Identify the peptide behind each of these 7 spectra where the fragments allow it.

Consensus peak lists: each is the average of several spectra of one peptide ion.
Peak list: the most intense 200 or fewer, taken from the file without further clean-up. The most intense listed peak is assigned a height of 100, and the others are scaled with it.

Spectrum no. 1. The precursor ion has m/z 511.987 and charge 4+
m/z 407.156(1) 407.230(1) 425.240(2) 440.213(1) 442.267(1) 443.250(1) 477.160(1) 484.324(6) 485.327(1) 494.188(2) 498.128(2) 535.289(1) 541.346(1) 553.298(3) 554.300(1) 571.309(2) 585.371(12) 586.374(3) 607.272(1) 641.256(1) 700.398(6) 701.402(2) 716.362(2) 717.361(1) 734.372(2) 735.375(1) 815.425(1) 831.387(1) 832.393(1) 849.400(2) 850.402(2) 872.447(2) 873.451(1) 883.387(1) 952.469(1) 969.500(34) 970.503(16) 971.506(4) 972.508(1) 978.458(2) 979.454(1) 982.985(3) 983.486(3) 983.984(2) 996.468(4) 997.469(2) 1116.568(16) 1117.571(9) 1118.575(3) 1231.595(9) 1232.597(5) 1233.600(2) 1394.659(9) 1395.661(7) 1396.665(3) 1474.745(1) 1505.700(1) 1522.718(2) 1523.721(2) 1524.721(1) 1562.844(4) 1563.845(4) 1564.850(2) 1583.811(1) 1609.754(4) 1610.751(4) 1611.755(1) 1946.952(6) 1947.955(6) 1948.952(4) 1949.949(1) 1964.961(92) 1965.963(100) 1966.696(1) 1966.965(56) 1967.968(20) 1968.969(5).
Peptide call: ELLS[Phospho]QYDFPGDDTPIVR (90%); else ELLSQYDFPGDDT[Phospho]PIVR (5%)
The site of the modification is ambiguous.
Peak assignments (first sequence):
  407.156 internal QYD
  425.240 b4-H3PO4
  484.324 y4
  485.327 y4 iso1
  553.298 b5-H3PO4
  554.300 b5-H3PO4 iso1
  585.371 y5
  586.374 y5 iso1
  700.398 y6
  701.402 y6 iso1
  716.362 b6-H3PO4
  717.361 b6-H3PO4 iso1
  815.425 y7
  831.387 b7-H3PO4
  832.393 b7-H3PO4 iso1
  872.447 y8
  873.451 y8 iso1
  952.469 y9-NH3
  969.500 y9
  970.503 y9 iso1
  971.506 y9 iso2
  972.508 y9 iso3
  978.458 b8-H3PO4
  979.454 b8-H3PO4 iso1
  1116.568 y10
  1117.571 y10 iso1
  1118.575 y10 iso2
  1231.595 y11
  1232.597 y11 iso1
  1233.600 y11 iso2
  1394.659 y12
  1395.661 y12 iso1
  1396.665 y12 iso2
  1505.700 y13-NH3
  1522.718 y13
  1523.721 y13 iso1
  1524.721 y13 iso2

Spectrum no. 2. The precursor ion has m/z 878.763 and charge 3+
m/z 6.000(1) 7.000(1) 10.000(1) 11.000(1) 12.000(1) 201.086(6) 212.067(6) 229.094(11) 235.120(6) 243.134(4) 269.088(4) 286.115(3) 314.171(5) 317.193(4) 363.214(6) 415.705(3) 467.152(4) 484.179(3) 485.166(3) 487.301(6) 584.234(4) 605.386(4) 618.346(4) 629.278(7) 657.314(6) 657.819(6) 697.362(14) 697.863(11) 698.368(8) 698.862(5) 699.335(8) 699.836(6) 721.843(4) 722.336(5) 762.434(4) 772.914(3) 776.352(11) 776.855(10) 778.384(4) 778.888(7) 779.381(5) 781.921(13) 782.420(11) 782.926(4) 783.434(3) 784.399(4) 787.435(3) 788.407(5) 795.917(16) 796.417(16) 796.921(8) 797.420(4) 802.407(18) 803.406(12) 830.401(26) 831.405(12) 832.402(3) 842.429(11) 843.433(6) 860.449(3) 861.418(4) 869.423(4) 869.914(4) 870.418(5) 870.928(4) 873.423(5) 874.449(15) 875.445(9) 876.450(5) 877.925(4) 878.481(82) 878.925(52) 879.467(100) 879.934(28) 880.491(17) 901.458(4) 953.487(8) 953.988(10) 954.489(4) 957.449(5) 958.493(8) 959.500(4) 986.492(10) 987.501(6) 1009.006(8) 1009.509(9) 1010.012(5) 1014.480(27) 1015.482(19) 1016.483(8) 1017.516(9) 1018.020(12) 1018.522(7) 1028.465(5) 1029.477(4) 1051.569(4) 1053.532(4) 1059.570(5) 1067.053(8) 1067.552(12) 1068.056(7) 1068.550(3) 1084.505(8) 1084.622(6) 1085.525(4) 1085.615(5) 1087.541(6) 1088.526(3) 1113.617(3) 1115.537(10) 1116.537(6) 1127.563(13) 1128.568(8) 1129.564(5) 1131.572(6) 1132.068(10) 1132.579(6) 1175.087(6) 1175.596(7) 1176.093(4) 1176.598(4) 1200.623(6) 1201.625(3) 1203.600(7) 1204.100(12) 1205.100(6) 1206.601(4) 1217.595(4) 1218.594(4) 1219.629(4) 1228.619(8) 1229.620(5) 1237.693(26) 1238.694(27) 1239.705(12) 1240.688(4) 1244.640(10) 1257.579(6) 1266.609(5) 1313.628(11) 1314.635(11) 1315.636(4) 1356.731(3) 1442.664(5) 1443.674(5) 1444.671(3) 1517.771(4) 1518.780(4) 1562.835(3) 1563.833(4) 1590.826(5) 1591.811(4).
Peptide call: NNGSEVQSLDPHKIEGVPESNIS[Formyl]R (50%); else NNGSEVQSLDPHKIEGVPES[Formyl]NISR (50%)
The site of the modification is ambiguous.
Peak assignments (first sequence):
  212.067 b2-NH3
  229.094 b2
  269.088 b3-NH3
  286.115 b3
  363.214 internal PHK
  415.705 y7++
  484.179 b5-H2O
  485.166 b5-NH3
  584.234 b6-NH3
  795.917 y14++
  796.417 y14++ iso1
  796.921 y14++ iso2
  797.420 y14++ iso3
  830.401 y7
  831.405 y7 iso1
  832.402 y7 iso2
  901.458 y16-NH3++
  953.487 y17++
  953.988 y17++ iso1
  954.489 y17++ iso2
  986.492 y9
  987.501 y9 iso1
  1009.006 y18-NH3++
  1009.509 y18-NH3++ iso1
  1010.012 y18-NH3++ iso2
  1017.516 y18++
  1018.020 y18++ iso1
  1018.522 y18++ iso2
  1067.053 y19++
  1067.552 y19++ iso1
  1068.056 y19++ iso2
  1068.550 y19++ iso3
  1115.537 y10
  1116.537 y10 iso1
  1131.572 y20++
  1132.068 y20++ iso1
  1132.579 y20++ iso2
  1175.087 y21++
  1175.596 y21++ iso1
  1176.093 y21++ iso2
  1176.598 y21++ iso3
  1203.600 y22++
  1204.100 y22++ iso1
  1228.619 y11
  1229.620 y11 iso1
  1590.826 y14
  1591.811 y14 iso1

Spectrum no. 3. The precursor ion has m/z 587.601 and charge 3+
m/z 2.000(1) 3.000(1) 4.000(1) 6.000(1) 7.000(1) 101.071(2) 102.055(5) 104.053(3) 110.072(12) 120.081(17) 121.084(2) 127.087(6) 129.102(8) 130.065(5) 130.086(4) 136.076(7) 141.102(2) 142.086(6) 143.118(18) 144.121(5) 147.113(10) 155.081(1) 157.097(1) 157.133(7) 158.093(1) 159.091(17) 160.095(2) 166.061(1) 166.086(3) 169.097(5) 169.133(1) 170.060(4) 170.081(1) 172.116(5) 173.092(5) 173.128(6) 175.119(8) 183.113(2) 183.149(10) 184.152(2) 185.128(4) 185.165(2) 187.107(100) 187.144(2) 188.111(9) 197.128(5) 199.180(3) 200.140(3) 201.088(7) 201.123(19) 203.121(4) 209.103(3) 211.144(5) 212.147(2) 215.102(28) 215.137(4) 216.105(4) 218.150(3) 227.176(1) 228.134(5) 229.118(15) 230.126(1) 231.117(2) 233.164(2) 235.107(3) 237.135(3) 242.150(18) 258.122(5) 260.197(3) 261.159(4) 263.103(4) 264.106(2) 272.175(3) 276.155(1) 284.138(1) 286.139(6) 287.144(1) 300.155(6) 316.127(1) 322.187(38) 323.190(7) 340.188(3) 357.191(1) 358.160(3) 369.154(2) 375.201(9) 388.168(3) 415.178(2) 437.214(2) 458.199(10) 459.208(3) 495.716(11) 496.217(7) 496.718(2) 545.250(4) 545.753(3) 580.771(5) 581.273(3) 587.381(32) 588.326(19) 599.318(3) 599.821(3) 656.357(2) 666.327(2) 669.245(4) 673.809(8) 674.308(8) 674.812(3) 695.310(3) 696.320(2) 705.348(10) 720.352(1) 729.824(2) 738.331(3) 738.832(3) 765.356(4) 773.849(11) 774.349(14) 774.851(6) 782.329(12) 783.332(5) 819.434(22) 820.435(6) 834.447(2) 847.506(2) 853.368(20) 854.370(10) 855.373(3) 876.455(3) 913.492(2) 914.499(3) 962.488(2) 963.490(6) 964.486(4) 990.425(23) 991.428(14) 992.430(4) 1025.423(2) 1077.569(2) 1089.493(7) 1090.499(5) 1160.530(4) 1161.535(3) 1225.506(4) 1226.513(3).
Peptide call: DVAEWAVHASEEDFR (99%)
Peak assignments:
  102.055 E immonium
  110.072 H immonium
  120.081 F immonium
  121.084 F immonium iso1
  158.093 y1-NH3
  159.091 W immonium
  160.095 W immonium iso1
  173.092 internal AE-CO
  175.119 y1
  187.107 a2
  188.111 a2 iso1
  201.088 internal AE
  209.103 internal HA
  215.102 b2
  216.105 b2 iso1
  230.126 internal WA-CO
  235.107 internal DF-CO
  237.135 internal VH
  258.122 internal WA
  263.103 internal DF
  286.139 b3
  287.144 b3 iso1
  300.155 internal VAE
  316.127 internal EW
  322.187 y2
  323.190 y2 iso1
  357.191 internal WAV
  415.178 b4
  437.214 y3
  458.199 internal AEWA
  459.208 internal AEWA iso1
  495.716 y8++
  496.217 y8++ iso1
  496.718 y8++ iso2
  545.250 y9++
  545.753 y9++ iso1
  580.771 y10++
  581.273 y10++ iso1
  673.809 y11++
  674.308 y11++ iso1
  674.812 y11++ iso2
  738.331 y12++
  738.832 y12++ iso1
  773.849 y13++
  774.349 y13++ iso1
  774.851 y13++ iso2
  782.329 y6
  783.332 y6 iso1
  853.368 y7
  854.370 y7 iso1
  855.373 y7 iso2
  990.425 y8
  991.428 y8 iso1
  992.430 y8 iso2
  1089.493 y9
  1090.499 y9 iso1
  1160.530 y10
  1161.535 y10 iso1

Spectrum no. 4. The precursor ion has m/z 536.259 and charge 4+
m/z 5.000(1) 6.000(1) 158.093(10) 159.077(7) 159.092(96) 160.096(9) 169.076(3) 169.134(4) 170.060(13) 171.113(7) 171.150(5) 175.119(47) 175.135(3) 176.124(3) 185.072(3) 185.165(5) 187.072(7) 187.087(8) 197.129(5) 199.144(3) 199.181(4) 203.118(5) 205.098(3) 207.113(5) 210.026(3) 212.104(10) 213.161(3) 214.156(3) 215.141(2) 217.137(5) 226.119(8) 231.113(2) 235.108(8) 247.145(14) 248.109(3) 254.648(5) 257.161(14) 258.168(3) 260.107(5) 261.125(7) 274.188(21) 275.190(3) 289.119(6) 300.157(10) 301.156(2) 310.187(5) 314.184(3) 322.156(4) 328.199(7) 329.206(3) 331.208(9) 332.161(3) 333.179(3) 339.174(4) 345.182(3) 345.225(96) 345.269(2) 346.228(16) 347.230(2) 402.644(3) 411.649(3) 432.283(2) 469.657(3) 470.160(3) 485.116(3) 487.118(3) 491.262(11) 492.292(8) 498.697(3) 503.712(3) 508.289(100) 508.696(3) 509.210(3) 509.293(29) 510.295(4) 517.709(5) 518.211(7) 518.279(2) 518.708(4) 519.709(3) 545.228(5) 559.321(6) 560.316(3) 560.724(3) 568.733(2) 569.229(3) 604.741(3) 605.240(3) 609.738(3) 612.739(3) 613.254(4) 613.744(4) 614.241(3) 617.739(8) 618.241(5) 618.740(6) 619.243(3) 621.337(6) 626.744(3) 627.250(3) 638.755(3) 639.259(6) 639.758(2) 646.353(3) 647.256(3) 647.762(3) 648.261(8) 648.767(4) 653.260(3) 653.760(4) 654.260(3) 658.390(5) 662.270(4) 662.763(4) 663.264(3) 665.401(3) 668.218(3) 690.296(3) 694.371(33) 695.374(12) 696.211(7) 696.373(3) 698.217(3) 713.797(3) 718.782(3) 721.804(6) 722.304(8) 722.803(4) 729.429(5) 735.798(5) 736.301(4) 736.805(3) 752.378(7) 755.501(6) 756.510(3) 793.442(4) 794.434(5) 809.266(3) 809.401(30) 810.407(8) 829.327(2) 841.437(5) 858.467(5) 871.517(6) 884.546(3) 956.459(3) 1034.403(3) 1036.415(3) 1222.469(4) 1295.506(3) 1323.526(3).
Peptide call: GEIM[Oxidation]PNIPQM[Oxidation]SAFWYAVR (90%)
Peak assignments:
  158.093 y1-NH3
  159.077 a2
  159.092 W immonium
  160.096 W immonium iso1
  171.113 internal AV
  175.119 y1
  176.124 y1 iso1
  187.072 b2
  207.113 internal YA-CO
  212.104 internal PN
  226.119 internal PQ
  235.108 internal YA
  254.648 y4++
  257.161 y2-NH3
  258.168 y2-NH3 iso1
  261.125 internal IM[Oxidation]
  274.188 y2
  275.190 y2 iso1
  300.157 b3
  301.156 b3 iso1
  328.199 y3-NH3
  329.206 y3-NH3 iso1
  339.174 y5-NH3++
  345.225 y3
  346.228 y3 iso1
  347.230 y3 iso2
  491.262 y4-NH3
  508.289 y4
  509.293 y4 iso1
  510.295 y4 iso2
  694.371 y5
  695.374 y5 iso1
  696.373 y5 iso2
  841.437 y6

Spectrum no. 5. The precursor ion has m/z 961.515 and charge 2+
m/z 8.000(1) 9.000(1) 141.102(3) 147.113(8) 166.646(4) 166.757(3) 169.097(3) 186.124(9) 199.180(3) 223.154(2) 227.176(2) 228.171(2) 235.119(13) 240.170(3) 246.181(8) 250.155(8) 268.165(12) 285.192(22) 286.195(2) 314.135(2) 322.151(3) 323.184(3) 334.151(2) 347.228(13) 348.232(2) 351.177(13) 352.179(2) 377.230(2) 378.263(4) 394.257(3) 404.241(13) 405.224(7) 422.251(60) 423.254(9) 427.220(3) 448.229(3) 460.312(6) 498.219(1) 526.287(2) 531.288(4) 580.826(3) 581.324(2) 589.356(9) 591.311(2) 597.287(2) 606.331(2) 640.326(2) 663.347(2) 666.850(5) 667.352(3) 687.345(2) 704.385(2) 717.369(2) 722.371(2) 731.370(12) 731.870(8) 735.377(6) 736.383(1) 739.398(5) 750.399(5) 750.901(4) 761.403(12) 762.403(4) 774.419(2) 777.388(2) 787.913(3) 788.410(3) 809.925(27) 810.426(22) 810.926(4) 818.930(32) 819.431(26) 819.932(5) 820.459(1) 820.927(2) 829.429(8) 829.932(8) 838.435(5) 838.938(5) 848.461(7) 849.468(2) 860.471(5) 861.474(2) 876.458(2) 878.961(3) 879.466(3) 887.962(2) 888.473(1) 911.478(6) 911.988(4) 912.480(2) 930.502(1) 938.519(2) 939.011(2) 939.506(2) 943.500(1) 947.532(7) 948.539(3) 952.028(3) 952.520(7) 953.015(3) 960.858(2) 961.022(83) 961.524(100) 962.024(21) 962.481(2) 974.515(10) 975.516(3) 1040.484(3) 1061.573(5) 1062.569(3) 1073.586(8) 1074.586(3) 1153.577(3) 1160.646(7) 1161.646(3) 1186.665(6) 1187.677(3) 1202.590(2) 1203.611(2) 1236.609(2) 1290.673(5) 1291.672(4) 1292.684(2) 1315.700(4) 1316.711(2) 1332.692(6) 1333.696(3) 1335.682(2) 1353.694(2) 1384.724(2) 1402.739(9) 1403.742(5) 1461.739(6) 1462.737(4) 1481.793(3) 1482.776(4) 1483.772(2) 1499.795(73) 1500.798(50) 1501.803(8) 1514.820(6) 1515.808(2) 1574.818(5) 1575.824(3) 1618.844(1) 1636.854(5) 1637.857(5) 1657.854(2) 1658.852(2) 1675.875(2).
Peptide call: VK[Carboxymethyl]HPSEIVNVGDEITVK (99%)
Peak assignments:
  147.113 y1
  228.171 y2-H2O
  235.119 internal HP
  246.181 y2
  268.165 b2-H2O
  314.135 internal PSE
  322.151 internal HPS
  347.228 y3
  348.232 y3 iso1
  405.224 b3-H2O
  427.220 internal PSEI
  460.312 y4
  526.287 internal PSEIV
  589.356 y5
  640.326 internal PSEIVN
  704.385 y6
  750.399 y14++
  750.901 y14++ iso1
  761.403 y7
  762.403 y7 iso1
  809.925 y15-H2O++
  810.426 y15-H2O++ iso1
  810.926 y15-H2O++ iso2
  818.930 y15++
  819.431 y15++ iso1
  819.932 y15++ iso2
  860.471 y8
  861.474 y8 iso1
  930.502 b8-H2O
  961.524 parent++
  962.024 parent++ iso1
  974.515 y9
  975.516 y9 iso1
  1073.586 y10
  1074.586 y10 iso1
  1186.665 y11
  1187.677 y11 iso1
  1315.700 y12
  1316.711 y12 iso1
  1384.724 y13-H2O
  1402.739 y13
  1403.742 y13 iso1
  1481.793 y14-H2O
  1482.776 y14-NH3
  1483.772 y14-NH3 iso1
  1499.795 y14
  1500.798 y14 iso1
  1501.803 y14 iso2
  1618.844 y15-H2O
  1636.854 y15
  1637.857 y15 iso1

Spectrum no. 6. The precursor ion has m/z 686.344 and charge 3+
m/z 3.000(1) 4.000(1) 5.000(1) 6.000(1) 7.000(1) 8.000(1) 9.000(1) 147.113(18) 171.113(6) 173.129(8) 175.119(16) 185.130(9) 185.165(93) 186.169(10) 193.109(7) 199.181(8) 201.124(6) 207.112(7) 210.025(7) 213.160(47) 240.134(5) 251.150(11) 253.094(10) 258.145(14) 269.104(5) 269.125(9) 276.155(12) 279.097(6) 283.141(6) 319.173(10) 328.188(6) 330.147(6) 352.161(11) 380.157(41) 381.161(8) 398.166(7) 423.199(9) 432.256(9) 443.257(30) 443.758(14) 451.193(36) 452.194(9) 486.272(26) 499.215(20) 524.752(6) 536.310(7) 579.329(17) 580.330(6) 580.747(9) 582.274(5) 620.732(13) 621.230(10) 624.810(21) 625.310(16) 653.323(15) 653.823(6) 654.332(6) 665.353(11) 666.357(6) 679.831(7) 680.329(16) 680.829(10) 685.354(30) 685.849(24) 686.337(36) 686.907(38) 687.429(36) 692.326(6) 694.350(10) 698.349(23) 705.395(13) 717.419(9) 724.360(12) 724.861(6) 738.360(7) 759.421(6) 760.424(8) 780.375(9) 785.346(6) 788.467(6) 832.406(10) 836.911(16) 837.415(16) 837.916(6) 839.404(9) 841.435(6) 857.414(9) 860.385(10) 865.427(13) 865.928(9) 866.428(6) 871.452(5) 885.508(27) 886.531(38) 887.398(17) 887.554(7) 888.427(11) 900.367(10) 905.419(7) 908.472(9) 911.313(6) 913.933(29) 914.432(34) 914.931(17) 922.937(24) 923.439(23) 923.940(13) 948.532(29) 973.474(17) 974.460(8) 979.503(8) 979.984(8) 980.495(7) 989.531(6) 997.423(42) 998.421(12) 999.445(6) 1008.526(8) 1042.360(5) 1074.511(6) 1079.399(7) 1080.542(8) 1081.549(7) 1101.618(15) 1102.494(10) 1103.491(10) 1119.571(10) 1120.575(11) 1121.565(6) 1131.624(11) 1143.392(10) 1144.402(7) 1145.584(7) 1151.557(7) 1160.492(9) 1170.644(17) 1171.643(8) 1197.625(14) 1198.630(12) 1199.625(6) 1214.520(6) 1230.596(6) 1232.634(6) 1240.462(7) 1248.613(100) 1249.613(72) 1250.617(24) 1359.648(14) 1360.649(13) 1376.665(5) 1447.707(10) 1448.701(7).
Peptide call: VLS[Formyl]GPQAQPAGDKDEFIEK (99%)
Peak assignments:
  147.113 y1
  185.165 a2
  186.169 a2 iso1
  213.160 b2
  258.145 y2-H2O
  276.155 y2
  283.141 internal GPQ
  328.188 b3
  398.166 internal S[Formyl]GPQ
  536.310 y4
  624.810 y11++
  625.310 y11++ iso1
  653.323 y18+++
  665.353 y5
  666.357 y5 iso1
  679.831 y12-H2O++
  686.337 parent+++
  724.360 y13++
  724.861 y13++ iso1
  780.375 y6
  836.911 y15++
  837.415 y15++ iso1
  837.916 y15++ iso2
  865.427 y16++
  865.928 y16++ iso1
  866.428 y16++ iso2
  908.472 y7
  913.933 y17-H2O++
  914.432 y17-H2O++ iso1
  914.931 y17-H2O++ iso2
  922.937 y17++
  923.439 y17++ iso1
  923.940 y17++ iso2
  1151.557 y10
  1230.596 y11-H2O
  1248.613 y11
  1249.613 y11 iso1
  1250.617 y11 iso2
  1359.648 y12-NH3
  1360.649 y12-NH3 iso1
  1376.665 y12
  1447.707 y13
  1448.701 y13 iso1

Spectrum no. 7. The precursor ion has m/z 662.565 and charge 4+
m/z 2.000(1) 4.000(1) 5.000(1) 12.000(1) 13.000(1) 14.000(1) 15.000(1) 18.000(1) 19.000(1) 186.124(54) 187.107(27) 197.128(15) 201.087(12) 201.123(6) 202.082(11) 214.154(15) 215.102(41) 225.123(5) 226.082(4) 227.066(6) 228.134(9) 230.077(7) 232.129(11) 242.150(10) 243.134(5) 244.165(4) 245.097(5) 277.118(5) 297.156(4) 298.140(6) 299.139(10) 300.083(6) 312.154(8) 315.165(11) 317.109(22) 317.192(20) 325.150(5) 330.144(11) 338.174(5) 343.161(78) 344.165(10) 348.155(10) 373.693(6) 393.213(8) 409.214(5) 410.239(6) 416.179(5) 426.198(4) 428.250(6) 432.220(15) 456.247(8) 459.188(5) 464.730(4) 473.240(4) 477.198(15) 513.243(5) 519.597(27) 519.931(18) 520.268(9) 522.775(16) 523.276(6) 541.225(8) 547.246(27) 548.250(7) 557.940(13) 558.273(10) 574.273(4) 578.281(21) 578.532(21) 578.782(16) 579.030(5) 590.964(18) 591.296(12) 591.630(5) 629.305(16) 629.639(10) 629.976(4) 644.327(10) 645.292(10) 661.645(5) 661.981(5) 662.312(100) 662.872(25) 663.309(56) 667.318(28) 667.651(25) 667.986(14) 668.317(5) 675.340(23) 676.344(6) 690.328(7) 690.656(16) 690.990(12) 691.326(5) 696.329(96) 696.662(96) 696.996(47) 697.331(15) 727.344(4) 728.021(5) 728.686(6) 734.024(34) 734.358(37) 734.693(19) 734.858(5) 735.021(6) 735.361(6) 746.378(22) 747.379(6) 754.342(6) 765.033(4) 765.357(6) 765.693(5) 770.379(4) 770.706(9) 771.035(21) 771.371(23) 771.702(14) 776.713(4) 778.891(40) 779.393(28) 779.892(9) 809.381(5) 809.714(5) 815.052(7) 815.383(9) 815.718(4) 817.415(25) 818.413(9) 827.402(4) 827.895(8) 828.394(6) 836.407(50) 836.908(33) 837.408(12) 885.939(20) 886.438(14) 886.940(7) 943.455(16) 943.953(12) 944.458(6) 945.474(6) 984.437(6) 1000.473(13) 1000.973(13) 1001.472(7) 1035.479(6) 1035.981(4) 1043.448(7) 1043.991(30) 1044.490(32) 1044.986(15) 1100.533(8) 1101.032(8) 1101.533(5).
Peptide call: VDQLS[Acetyl]NDVNAM[Oxidation]RSDVQAAKDDAAR (90%)
Peak assignments:
  187.107 a2
  215.102 b2
  315.165 a3
  317.192 y3
  325.150 b3-H2O
  338.174 y6++
  343.161 b3
  344.165 b3 iso1
  373.693 y7++
  409.214 y8++
  428.250 a4
  432.220 y4
  456.247 b4
  464.730 y9-NH3++
  473.240 y9++
  522.775 y10++
  523.276 y10++ iso1
  547.246 y5
  548.250 y5 iso1
  675.340 y6
  676.344 y6 iso1
  746.378 y7
  747.379 y7 iso1
  817.415 y8
  818.413 y8 iso1
  945.474 y9

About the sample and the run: Organism of origin: Escherichia coli. Fragmentation method: HCD.